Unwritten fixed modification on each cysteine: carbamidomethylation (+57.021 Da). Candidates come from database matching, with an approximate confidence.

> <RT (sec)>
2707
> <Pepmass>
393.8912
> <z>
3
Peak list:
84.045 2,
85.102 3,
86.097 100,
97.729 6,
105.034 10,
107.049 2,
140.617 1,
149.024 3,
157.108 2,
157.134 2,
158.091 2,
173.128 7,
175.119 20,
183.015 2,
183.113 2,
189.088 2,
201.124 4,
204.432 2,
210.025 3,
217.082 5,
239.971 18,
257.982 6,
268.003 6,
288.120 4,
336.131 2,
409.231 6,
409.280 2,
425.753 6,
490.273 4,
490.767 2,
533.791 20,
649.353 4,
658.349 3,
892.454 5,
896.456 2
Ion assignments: 175.119 = y1, 409.231 = y3, 425.753 = y7(2+), 490.273 = y8(2+), 533.791 = y9(2+), 201.124 = b2, 157.108 = y1-H2O, 158.091 = y1-NH3, 649.353 = y5-NH3, 183.113 = b2-H2O, 173.128 = a2, 189.088 = internal SE-CO, 217.082 = internal SE, 288.120 = internal SEA, 84.045 = E-H2O immonium, 86.097 = L/I immonium
Match: ISEALTRPHR
Reliability: 99%
Modified residues: none | Elemental formula: C50H86N18O15 | Calculated mass: 1178.6520 Da | Matched intensity: 71% | Backbone bonds with an ion: 5 of 9 | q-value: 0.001 | Protein match: Large ribosomal subunit protein uL4m (CHLRE_12g520400v5, A0A2K3D422) | Residues: 387-396 | Neutral mass: 1178.652 Da | Order not shown by the fragments: A4-R7, P8-H9

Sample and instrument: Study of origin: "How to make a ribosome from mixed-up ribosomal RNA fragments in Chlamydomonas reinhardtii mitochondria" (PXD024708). Sample: Chlamydomonas reinhardtii. The proteins underwent trypsin digestion. The mass spectrometer was Q Exactive.